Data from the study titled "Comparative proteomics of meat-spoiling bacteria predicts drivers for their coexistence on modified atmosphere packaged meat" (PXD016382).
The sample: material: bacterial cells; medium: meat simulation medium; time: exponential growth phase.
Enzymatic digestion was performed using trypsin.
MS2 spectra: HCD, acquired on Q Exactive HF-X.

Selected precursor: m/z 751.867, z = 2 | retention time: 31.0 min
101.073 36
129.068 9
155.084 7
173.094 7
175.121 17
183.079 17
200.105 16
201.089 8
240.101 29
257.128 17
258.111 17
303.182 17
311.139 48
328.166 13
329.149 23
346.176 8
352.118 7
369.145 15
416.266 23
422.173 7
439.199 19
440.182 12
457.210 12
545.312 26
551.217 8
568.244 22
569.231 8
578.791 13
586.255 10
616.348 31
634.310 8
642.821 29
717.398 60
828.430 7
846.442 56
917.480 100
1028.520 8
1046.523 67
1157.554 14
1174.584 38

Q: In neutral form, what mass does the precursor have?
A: (m/z − 1.00728) × 2 = 1501.719 Da.

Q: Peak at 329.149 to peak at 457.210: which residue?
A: The distance between the peaks is 128.061, which fits the residue mass of glutamine (Q), 128.059.

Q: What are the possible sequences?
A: EAQQEAETAELQR [0.99]

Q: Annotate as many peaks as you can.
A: {"y1": 175.121, "y2": 303.182, "y3": 416.266, "y4": 545.312, "y5": 616.348, "y6": 717.398, "y7": 846.442, "y8": 917.480, "y9": 1046.523, "y10": 1174.584, "b2": 201.089, "b3": 329.149, "b4": 457.210, "b5": 586.255, "y7-H2O": 828.430, "y9-H2O": 1028.520, "y10-NH3": 1157.554, "y10-H2O++": 578.791, "y11-H2O++": 642.821, "b2-H2O": 183.079, "b3-H2O": 311.139, "b4-H2O": 439.199, "b4-NH3": 440.182, "b5-H2O": 568.244, "b5-NH3": 569.231, "a2": 173.094, "int. AQ": 200.105, "int. QE-H2O": 240.101, "int. QQ": 257.128, "int. QE": 258.111, "int. AQQ": 328.166, "immonium Q": 101.073}